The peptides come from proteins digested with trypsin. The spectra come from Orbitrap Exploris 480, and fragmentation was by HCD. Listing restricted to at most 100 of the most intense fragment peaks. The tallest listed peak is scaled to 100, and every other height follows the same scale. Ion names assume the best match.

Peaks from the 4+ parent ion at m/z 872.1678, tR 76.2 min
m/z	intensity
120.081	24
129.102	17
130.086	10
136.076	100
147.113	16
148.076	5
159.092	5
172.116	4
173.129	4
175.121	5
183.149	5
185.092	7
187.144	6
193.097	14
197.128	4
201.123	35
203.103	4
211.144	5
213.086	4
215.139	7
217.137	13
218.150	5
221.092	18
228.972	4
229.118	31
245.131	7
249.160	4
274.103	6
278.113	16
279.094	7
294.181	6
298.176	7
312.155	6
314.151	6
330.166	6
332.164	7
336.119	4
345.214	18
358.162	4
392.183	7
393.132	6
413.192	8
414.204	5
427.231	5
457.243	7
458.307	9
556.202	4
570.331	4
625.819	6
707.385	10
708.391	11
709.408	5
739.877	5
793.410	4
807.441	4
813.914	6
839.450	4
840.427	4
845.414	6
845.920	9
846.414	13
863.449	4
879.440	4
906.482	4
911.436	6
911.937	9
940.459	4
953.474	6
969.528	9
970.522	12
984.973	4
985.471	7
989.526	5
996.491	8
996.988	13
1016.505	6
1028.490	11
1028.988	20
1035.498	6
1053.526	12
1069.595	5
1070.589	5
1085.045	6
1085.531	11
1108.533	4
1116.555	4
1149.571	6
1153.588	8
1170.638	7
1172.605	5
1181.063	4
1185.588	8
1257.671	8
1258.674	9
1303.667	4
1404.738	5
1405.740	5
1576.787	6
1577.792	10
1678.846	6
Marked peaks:
ion	m/z
y1 +K	147.11
y3 +PT	345.21
y7	793.41
y8 +L	906.48
y9 +M[Oxidation]	1053.53
y11 +HL	1303.67
y19^2+	1116.56
y20^2+ +E	1181.06
b2 +YG	221.09
b3 +G	278.11
b5 +YD	556.20
y1-H2O	129.10
y1-NH3	130.09
y9-CH4SO	989.53
y10-NH3	1149.57
a2	193.10
internal GYD	336.12
internal DIE	358.16
internal YDI	392.18
immonium F	120.08
immonium Y	136.08
Sequence: YGGYDIEDLVEHTSFEEVVHLM[Oxidation]LYGDLPTK, probability 90%
Modified residues: oxidation on M22
Molecular formula: C158H233N35O52S
Monoisotopic mass: 3484.6385 Da
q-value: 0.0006
Likely co-fragmented peptide: VETTLYDLTGDFSTVYVHLYFK/3 at m/z 871.10, with b2 229.12, y2 294.18, b3 330.17, y3 457.24, y4 570.33, y5 707.39